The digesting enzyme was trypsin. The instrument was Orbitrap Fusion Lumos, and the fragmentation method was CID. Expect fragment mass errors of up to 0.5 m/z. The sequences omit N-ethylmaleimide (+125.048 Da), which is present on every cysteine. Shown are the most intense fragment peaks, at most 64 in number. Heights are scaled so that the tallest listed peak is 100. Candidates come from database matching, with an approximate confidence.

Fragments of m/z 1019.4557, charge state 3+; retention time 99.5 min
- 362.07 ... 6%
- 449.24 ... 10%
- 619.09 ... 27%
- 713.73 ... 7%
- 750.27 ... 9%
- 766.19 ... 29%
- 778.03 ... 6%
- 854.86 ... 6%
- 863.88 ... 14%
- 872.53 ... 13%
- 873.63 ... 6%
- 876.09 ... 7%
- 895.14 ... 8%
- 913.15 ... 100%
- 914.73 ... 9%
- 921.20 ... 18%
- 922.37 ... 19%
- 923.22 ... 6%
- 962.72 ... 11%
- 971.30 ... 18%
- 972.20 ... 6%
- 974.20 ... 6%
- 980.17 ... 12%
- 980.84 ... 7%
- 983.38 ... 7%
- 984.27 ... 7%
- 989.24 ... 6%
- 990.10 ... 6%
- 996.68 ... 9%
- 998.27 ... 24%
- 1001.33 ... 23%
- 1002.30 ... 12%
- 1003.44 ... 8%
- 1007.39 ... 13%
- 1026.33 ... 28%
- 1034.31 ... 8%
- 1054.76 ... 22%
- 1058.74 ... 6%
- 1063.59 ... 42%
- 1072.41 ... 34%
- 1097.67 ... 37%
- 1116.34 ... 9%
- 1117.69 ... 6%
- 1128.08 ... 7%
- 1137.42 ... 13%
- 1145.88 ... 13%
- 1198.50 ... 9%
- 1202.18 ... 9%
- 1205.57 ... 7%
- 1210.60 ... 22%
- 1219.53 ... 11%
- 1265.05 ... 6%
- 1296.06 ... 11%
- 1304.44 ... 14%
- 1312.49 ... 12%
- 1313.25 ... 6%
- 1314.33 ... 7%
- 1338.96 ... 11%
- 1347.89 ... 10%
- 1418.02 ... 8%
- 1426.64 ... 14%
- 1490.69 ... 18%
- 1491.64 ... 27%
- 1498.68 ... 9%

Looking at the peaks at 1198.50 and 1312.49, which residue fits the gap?
The difference is 113.99, which corresponds to asparagine (N), residue mass 114.04.

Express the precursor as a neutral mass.
(m/z − 1.00728) × 3 = 3055.345 Da.

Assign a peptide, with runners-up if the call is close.
GIASMHCSANTDMNGENTAIFFGLSGTGK 99%

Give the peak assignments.
362.07: y4
449.24: y5
619.09: y7
766.19: y8
913.15: y9
1026.33: y10
1097.67: y11
1198.50: y12
1312.49: y13
1498.68: y15
750.27: y15 2+
1116.34: y22 2+
962.72: y27 3+
983.38: b9
1072.41: b20 2+
1145.88: b21 2+
1219.53: b22 2+
1304.44: b24 2+
1347.89: b25 2+
1210.60: b22-H2O 2+
1338.96: b25-H2O 2+
1418.02: b27-H2O 2+
872.53: y17 2+ or b16 2+
971.30: b18-H2O 2+ or y19-H2O 2+
980.17: b18 2+ or y19 2+